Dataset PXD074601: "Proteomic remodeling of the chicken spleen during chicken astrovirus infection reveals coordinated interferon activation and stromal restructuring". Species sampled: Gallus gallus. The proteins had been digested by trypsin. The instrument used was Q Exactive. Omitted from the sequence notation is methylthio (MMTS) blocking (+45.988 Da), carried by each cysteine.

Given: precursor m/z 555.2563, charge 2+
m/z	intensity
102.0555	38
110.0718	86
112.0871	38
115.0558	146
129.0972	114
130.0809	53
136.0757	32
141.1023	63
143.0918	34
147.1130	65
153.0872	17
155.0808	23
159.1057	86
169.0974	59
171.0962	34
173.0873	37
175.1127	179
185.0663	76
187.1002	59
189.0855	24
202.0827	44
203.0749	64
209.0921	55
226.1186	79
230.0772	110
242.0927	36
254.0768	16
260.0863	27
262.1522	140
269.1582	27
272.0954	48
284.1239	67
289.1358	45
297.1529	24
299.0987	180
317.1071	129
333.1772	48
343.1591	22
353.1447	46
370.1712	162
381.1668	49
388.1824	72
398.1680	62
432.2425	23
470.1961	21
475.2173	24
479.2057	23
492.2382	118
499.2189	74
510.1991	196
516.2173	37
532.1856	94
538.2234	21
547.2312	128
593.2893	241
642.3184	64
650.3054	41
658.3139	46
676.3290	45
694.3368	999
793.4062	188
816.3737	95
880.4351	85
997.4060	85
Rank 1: GGDSVTTTESR
Chance of being right: 0.99
Also possible: none
Modified residues: none
Formula: C42H72N14O21
Monoisotopic mass: 1108.4996 Da
Explained intensity: 47%
Cleavages seen: 6 of 10
Precursor neutral mass: 1108.498 Da
Order not shown by the fragments: G1-D3, T8-E9, S10-R11
Fragment matches:
694.3368  y6+
593.2893  y5+
793.4062  y7+
299.0987  b4-H2O+
262.1522  y2+
317.1071  b4+
492.2382  y4+
230.0772  b3+
880.4351  y8+
499.2189  b6-H2O+
398.1680  b5-H2O+
676.3290  y6-H2O+
202.0827  a3+
102.0555  Imm-E
112.0871  Imm-R-NH3
260.0863  internal GDS
475.2173  y4-NH3+
297.1529  y5++